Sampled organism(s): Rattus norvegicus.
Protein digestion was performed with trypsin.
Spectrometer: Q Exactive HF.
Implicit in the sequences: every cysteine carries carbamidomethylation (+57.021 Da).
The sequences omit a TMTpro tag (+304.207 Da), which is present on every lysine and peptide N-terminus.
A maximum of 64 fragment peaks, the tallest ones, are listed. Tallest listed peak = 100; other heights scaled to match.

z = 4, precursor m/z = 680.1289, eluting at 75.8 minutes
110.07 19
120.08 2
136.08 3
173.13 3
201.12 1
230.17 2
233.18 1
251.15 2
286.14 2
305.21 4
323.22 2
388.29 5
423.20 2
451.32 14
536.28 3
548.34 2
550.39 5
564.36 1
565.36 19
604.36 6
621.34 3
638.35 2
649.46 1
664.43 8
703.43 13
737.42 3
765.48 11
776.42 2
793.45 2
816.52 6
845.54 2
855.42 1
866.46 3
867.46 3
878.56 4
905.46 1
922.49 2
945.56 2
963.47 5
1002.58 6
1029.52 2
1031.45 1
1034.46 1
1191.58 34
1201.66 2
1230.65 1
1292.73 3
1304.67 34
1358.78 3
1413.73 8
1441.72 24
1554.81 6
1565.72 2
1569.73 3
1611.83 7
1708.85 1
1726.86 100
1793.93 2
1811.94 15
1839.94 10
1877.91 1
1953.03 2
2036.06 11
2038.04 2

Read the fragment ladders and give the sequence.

Neutral precursor mass: 2716.486 Da, from m/z 680.1289 at charge 4+.

Reading the y ions from the C-terminus, with water plus a proton (19.018) as the start:
y1 451.32: +432.30 = K(+304.21)
y2 565.36: +114.04 = N
y3 664.43: +99.07 = V
y4 765.48: +101.05 = T
y5 878.56: +113.08 = L/I
From the end of the y ladder to the whole peptide (MH+): 1838.93 = an unassigned stretch

With a proton (1.007) as the starting point, the b ladder from the N-terminus reads:
b(n) 963.47: +962.46 = an unassigned stretch
b(n) 1191.58: +228.11 = tentatively D + L/I, or E + V, or M + P, order unknown
b(n) 1304.67: +113.09 = L/I
b(n) 1441.72: +137.05 = H
b(n) 1554.81: +113.09 = L/I
b(n) 1611.83: +57.02 = G
b(n) 1726.86: +115.03 = D
b(n) 1839.94: +113.08 = L/I
b(n) 1953.03: +113.09 = L/I

Putting the steps together: (962.46 Da)(228.11 Da)LHLGDLLTVNK. This is not a full sequence. I and L are not distinguished.

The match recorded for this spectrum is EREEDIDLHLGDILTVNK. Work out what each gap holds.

(tmtpro)-EREED weighs 962.463, for the gap of 962.46.
ID weighs 228.111, for the gap of 228.11.
Whole peptide: calculated 2716.489 Da, measured 2716.486.

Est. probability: 0.99
Marked peaks: 1726.86 (b12) | 1191.58 (b7) | 1304.67 (b8) | 1441.72 (b9) | 565.36 (y2) | 110.07 (H immonium) | 1811.94 (a13) | 451.32 (y1) | 765.48 (y4) | 2036.06 (b15-18) | 1839.94 (b13) | 664.43 (y3) | 1413.73 (a9) | 1611.83 (b11) | 1554.81 (b10) | 963.47 (b5) | 305.21 (cleaved tag) | 878.56 (y5) | 173.13 (int TV-28) | 548.34 (y2-17) | 1953.03 (b14) | 251.15 (int LH) | 423.20 (int HLGD) | 286.14 (int LGD) | 1708.85 (b12-18) | 201.12 (int TV) | 855.42 (b12-17(2+))
Further peaks fit a co-eluting peptide: EGFVEYTEQVVK/3 at m/z 679.38, with 550.39 (y2) | 638.35 (b3) | 649.46 (y3) | 737.42 (b4) | 866.46 (b5) | 1029.52 (b6)